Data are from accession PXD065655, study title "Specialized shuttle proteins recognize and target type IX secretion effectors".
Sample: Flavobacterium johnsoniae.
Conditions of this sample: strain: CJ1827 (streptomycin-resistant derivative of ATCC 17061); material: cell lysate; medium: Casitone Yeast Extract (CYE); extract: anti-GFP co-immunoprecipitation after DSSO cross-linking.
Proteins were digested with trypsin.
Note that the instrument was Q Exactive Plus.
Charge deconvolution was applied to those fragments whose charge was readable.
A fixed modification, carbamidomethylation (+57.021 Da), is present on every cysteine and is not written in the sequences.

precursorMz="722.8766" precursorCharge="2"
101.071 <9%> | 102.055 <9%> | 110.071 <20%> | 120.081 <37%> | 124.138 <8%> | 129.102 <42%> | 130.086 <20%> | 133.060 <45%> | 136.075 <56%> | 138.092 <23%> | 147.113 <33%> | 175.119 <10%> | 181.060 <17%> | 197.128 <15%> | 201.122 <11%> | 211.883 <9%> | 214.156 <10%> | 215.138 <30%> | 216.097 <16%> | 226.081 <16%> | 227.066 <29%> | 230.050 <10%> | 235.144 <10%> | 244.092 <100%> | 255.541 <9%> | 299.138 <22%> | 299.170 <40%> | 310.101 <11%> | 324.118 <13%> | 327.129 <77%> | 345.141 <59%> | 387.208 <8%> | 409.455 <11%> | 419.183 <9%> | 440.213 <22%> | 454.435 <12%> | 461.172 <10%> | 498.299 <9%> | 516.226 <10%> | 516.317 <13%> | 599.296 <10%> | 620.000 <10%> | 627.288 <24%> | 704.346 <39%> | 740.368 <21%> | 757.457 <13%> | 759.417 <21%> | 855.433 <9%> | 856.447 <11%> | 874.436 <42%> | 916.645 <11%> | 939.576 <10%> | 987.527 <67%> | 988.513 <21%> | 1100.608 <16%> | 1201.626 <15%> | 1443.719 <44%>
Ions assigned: [(244.092, "b2"), (327.129, "b3-H2O"), (987.527, "y8"), (345.141, "b3"), (874.436, "y7"), (129.102, "y1-H2O"), (120.081, "imm F"), (147.113, "y1"), (215.138, "TI internal"), (227.066, "b2-NH3"), (440.213, "b4-H2O"), (759.417, "y6"), (130.086, "y1-NH3"), (110.071, "imm H"), (226.081, "b2-H2O"), (1100.608, "y9"), (216.097, "a2"), (197.128, "TI-H2O internal"), (599.296, "b10 2+"), (101.071, "imm Q"), (498.299, "y4")]
Proposed peptide: DQTIIDFNHITK, probability 99%
Mods: none
Chemical formula: C64H101N17O21
Matched intensity: 53%
Backbone bonds with an ion: 8 of 11
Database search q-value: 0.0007
Precursor neutral mass: 1443.739 Da